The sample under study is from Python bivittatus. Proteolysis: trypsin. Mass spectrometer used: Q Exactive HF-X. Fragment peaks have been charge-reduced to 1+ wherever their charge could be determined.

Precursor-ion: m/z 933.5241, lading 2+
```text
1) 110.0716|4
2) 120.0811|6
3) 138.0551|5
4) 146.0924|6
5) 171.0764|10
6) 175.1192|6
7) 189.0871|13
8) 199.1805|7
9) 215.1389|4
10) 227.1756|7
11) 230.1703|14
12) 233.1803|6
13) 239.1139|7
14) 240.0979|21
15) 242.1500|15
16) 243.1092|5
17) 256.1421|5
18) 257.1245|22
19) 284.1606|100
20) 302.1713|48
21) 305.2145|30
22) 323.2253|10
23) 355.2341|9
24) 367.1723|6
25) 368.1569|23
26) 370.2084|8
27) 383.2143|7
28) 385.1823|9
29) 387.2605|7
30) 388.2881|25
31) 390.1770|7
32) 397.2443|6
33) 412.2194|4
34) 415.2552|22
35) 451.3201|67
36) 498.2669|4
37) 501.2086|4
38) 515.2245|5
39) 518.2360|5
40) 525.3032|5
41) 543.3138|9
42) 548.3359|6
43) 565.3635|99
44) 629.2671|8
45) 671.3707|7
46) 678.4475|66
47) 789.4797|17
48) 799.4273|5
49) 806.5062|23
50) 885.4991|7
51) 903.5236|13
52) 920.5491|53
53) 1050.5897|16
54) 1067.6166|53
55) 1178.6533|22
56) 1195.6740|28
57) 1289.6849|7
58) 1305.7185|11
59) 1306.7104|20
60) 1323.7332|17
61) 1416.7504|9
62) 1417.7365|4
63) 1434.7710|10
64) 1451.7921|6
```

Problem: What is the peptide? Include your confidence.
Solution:
1) STLLQQQFNQLNK[+304.2071], probability 99%

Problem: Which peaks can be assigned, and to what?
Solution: immonium F (120.0811) | b2-H2O (171.0764) | b2 (189.0871) | int LL-CO (199.1805) | int TL (215.1389) | int LL (227.1756) | int LQ (242.1500) | int NQ (243.1092) | int QQ (257.1245) | b3-H2O (284.1606) | b3 (302.1713) | tag ion (305.2145) | int LLQ (355.2341) | int LQQ (370.2084) | int QQQ (385.1823) | a4 (387.2605) | int QFN (390.1770) | b4-H2O (397.2443) | b4 (415.2552) | y1 (451.3201) | int LQQQ (498.2669) | int QQFN (518.2360) | b5-H2O (525.3032) | b5 (543.3138) | y2-NH3 (548.3359) | y2 (565.3635) | b6 (671.3707) | y3 (678.4475) | y4-NH3 (789.4797) | b7 (799.4273) | y4 (806.5062) | y5-NH3 (903.5236) | y5 (920.5491) | y6-NH3 (1050.5897) | y6 (1067.6166) | y7-NH3 (1178.6533) | y7 (1195.6740) | y8-NH3 (1306.7104) | y8 (1323.7332) | y9-NH3 (1434.7710) | y9 (1451.7921)

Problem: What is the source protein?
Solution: Talin-1 isoform X1 (TLN1, A0A9F2WIY9), residues 429 to 441.

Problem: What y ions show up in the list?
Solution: y1, y2, y3, y4, y5, y6, y7, y8 and y9.

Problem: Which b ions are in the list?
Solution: b2, b3, b4, b5, b6 and b7.

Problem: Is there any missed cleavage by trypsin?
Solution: There are none.